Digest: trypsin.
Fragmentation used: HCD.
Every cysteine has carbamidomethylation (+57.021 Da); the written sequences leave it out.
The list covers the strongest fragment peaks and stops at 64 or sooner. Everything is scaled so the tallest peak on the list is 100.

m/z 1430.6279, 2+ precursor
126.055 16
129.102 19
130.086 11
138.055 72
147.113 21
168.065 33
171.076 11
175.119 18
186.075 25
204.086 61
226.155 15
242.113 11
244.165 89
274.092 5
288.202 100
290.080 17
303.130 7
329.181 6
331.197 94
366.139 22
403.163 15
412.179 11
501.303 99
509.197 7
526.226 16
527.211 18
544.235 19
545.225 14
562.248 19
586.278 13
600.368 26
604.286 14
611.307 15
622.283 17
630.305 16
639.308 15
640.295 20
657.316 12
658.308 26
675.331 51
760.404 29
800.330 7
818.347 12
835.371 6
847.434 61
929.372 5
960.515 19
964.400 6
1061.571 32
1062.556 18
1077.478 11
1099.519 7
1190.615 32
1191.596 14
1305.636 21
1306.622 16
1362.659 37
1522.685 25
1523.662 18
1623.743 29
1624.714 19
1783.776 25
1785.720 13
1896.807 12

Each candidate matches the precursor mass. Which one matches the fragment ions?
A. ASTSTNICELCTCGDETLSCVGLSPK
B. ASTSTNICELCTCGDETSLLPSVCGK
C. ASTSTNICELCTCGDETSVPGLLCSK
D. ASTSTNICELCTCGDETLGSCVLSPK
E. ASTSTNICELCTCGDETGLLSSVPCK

Select A (ASTSTNICELCTCGDETLSCVGLSPK).

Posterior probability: 99%
Labelled peaks: 147.113 -> y1, 244.165 -> y2, 331.197 -> y3, 501.303 -> y5, 600.368 -> y6, 760.404 -> y7, 847.434 -> y8, 960.515 -> y9, 1061.571 -> y10, 1190.615 -> y11, 1305.636 -> y12, 1362.659 -> y13, 1522.685 -> y14, 1623.743 -> y15, 1783.776 -> y16, 562.248 -> b6, 675.331 -> b7, 835.371 -> b8, 964.400 -> b9, 1077.478 -> b10, 129.102 -> y1-H2O, 130.086 -> y1-NH3, 226.155 -> y2-H2O, 242.113 -> b3-H2O, 544.235 -> b6-H2O, 545.225 -> b6-NH3, 657.316 -> b7-H2O, 658.308 -> b7-NH3, 818.347 -> b8-NH3, 290.080 -> int. CE, 303.130 -> int. STN, 329.181 -> int. TNI, 403.163 -> int. ICE